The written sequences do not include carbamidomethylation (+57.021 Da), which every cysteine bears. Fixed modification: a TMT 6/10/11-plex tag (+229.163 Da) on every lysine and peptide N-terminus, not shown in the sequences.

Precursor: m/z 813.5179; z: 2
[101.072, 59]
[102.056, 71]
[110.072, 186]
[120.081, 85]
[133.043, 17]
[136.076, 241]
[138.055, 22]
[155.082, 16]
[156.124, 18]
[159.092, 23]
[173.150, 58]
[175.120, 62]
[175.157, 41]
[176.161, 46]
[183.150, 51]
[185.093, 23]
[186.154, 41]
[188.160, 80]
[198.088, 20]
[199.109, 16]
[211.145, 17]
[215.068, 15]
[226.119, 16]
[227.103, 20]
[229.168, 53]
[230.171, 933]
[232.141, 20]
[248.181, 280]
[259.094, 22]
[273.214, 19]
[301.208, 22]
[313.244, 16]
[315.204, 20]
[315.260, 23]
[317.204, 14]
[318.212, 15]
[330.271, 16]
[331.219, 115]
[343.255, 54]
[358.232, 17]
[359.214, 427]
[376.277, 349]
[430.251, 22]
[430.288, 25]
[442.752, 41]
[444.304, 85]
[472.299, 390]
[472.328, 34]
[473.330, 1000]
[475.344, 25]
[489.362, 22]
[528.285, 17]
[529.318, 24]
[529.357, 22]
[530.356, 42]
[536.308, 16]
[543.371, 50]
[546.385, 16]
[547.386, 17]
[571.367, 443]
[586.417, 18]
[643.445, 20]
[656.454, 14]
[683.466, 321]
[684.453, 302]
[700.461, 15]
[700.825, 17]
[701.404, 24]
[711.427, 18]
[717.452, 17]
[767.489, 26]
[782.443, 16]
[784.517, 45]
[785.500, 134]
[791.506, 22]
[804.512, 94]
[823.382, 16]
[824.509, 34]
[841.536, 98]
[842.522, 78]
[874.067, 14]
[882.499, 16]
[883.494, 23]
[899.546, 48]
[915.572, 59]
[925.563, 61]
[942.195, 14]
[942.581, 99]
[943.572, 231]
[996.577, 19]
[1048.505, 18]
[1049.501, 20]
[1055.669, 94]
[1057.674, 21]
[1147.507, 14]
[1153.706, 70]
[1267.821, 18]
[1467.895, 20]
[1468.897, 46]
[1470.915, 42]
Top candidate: EIVLTGTPLPK
Conf.: 0.99
Next best: none in contention
Monoisotopic mass: 1625.0169 Da | Precursor mass error: +2.6 ppm | Share of listed intensity explained: 70% | Source protein: Cytoplasmic dynein 1 heavy chain 1 (DYNC1H1, I3JBA9) | Position in protein: 3909-3919 | Precursor neutral mass: 1625.021 Da
Fragment assignments:
m/z 102.056: immonium E
m/z 183.150: internal PL-CO
m/z 199.109: internal TP
m/z 211.145: internal PL
m/z 230.171: tag ion
m/z 331.219: a1
m/z 359.214: b1
m/z 376.277: y1
m/z 444.304: a2
m/z 472.299: b2
m/z 473.330: y2
m/z 543.371: a3
m/z 571.367: b3
m/z 586.417: y3
m/z 656.454: a4
m/z 683.466: y4
m/z 684.453: b4
m/z 767.489: b5-H2O
m/z 784.517: y5
m/z 785.500: b5
m/z 804.512: prec-H2O^2
m/z 824.509: b6-H2O
m/z 841.536: y6
m/z 842.522: b6
m/z 915.572: a7
m/z 925.563: b7-H2O
m/z 942.581: y7
m/z 943.572: b7
m/z 1055.669: y8
m/z 1153.706: b9
m/z 1267.821: y10

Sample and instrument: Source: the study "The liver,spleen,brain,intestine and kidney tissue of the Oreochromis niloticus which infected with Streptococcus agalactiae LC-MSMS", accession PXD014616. The sample material stems from Oreochromis niloticus niloticus. Sample conditions: fraction: 5. Proteolytic enzyme: trypsin. These are HCD spectra acquired on Q Exactive.